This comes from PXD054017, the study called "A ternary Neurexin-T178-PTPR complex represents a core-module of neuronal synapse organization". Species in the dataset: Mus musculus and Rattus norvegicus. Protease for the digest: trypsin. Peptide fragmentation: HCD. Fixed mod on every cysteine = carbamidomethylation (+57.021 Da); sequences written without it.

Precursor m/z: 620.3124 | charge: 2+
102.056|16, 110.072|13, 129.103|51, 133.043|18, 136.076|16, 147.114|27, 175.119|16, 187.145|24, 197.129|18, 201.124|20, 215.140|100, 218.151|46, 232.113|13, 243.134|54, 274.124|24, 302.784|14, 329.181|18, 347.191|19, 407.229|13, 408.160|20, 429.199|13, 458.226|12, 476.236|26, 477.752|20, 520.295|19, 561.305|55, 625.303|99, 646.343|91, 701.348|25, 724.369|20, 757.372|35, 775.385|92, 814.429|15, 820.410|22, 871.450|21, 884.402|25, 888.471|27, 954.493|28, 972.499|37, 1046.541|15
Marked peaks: a1 at 102.056; y1-H2O at 129.103; imm C(cam) at 133.043; imm Y at 136.076; y1 at 147.114; y2-NH3 at 201.124; a2 at 215.140; y2 at 218.151; b2 at 243.134; int(PYM[Oxidation]) at 408.160; y5-CH4SO at 561.305; y5 at 625.303; y6 at 724.369; y7-CH4SO at 820.410; y7 at 884.402
Peptide call: EIICVPYM[Oxidation]AK
Assignment confidence: tentative, 50%
Alternatives: ELICVPYM[Oxidation]AK - tentative, 50%
Leucine and isoleucine cannot be told apart here.
Looks chimeric with: KKVDDDLGTIEGLEEAK/3 at m/z 620.66, with y3 at 347.191; y4 at 476.236; y6 at 646.343; b6 at 701.348; y7 at 775.385; b7 at 814.429; b8 at 871.450; y8 at 888.471; b9 at 972.499; y10 at 1046.541